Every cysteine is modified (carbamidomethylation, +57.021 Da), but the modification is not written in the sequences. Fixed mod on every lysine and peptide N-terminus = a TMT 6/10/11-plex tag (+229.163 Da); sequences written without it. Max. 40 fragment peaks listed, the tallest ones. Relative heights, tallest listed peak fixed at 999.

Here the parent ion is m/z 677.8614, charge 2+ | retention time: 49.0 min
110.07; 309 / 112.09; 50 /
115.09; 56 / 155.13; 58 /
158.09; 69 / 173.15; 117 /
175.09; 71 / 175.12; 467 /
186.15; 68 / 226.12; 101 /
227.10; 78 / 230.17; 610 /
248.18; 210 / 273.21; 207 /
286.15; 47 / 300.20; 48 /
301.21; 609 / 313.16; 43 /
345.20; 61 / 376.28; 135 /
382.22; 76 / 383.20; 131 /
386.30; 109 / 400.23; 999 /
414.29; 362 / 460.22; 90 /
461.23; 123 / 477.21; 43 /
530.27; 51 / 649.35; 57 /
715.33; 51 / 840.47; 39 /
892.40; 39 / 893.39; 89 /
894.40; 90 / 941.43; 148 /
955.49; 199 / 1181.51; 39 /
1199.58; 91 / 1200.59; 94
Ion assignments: [(175.12, "y1 +R"), (400.23, "y3 +PQ"), (715.33, "y6 +AED"), (941.43, "y8 +PE"), (301.21, "b1 +A"), (414.29, "b2 +I"), (840.47, "b6"), (955.49, "b7 +D"), (158.09, "y1-NH3"), (286.15, "y2-NH3"), (382.22, "y3-H2O"), (383.20, "y3-NH3"), (273.21, "a1"), (386.30, "a2"), (226.12, "int(PQ)"), (227.10, "int(PE)"), (112.09, "immonium R-NH3"), (230.17, "whole tag")]
Hits:
- AIPEAEDPQR [0.99]
Precursor mass error: -0.7 ppm
Bond coverage: 6 of 9
Species: Bos taurus
Precursor neutral mass: 1353.708 Da
Order taken from the database: P3-E4, A5-E6, P8-Q9

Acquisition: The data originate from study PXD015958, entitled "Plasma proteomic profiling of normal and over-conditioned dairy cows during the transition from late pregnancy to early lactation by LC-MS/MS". Biological source: Bos taurus. Conditions of this sample: strain: Holstein; material: blood plasma. Proteolysis: trypsin. Spectra were acquired on Q Exactive Plus.